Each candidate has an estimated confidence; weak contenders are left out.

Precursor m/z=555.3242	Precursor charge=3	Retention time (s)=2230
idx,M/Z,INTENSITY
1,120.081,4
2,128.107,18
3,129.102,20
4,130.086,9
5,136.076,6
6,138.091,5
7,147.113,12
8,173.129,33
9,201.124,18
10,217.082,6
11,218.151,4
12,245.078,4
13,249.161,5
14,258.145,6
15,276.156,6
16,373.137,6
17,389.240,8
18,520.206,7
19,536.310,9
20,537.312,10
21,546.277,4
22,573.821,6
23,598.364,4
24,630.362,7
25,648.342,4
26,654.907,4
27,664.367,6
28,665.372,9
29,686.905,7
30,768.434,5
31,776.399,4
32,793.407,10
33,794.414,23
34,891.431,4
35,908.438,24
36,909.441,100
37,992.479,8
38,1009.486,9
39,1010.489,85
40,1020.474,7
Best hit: KYLLGTSM[Oxidation]ARPVIAK, 0.90
Modified residues: oxidation on M8
Precursor neutral mass: 1662.951 Da
Stretches of unproven order: G5-I13
Fragment matches: {"129.102": "y1-18", "130.086": "y1-17", "136.076": "Y immonium", "147.113": "y1", "201.124": "y2-17", "218.151": "y2", "536.310": "y10-18^2", "573.821": "y11^2", "598.364": "y12-64^2", "630.362": "y12^2", "654.907": "y13-64^2", "686.905": "y13^2", "768.434": "y14^2"}
Looks chimeric with: VTDEQFLEK, charge 2, m/z 554.78; its peaks: y2 276.156, y3 389.240, y5 664.367, y6 793.407, y7 908.438, y8 1009.486

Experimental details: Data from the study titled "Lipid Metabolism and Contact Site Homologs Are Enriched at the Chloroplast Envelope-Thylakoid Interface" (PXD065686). Source species: Lathyrus oleraceus. Digested with trypsin. Measured on Orbitrap Eclipse.